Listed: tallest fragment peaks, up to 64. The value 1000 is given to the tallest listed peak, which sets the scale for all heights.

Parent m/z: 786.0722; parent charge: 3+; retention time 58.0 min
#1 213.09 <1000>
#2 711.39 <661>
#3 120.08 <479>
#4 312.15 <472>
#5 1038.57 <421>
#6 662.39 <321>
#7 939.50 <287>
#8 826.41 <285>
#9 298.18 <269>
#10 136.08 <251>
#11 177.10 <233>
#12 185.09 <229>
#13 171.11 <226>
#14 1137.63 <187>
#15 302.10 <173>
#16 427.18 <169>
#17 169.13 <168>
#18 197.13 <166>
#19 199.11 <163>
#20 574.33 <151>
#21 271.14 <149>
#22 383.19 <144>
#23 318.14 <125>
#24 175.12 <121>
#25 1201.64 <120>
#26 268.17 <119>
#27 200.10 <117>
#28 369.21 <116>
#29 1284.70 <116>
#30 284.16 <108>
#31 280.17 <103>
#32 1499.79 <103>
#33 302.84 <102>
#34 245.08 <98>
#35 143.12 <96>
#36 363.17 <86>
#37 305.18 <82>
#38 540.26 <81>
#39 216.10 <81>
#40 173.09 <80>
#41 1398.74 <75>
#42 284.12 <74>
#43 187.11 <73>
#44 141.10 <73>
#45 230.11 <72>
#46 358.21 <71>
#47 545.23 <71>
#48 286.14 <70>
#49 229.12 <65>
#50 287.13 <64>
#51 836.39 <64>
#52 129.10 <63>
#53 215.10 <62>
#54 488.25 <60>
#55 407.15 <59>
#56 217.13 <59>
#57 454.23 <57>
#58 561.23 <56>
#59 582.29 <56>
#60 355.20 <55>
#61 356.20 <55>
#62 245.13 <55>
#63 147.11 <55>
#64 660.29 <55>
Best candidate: GFPDVAAQATNFVVIDHGQTLR
Estimated probability: 90%
Other contenders: none found
Mods: none
Elemental formula: C105H162N30O32
Explained intensity: 43%
Cleavages seen: 10 of 21
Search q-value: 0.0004
Annotation: y(6) = 711.39; imm. F = 120.08; int PDV = 312.15; y(9) = 1038.57; y(8) = 939.50; y(7) = 826.41; a(2) = 177.10; y(10) = 1137.63; y(5) = 574.33; int AAQ = 271.14; int PDVA = 383.19; y(1) = 175.12; y(11) = 1284.70; y(13) = 1499.79; int TNF = 363.17; y(12) = 1398.74; int DVA = 286.14; int ATN = 287.13; int PDVAA = 454.23; int PDVAAQ = 582.29; y(6)++ = 356.20

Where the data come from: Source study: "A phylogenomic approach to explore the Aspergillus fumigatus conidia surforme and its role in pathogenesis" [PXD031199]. Conditions of this sample: material: conidial surface peptides (trypsin shaving); medium: potato dextrose agar. The protease here was trypsin. The measurements were made on Q Exactive HF.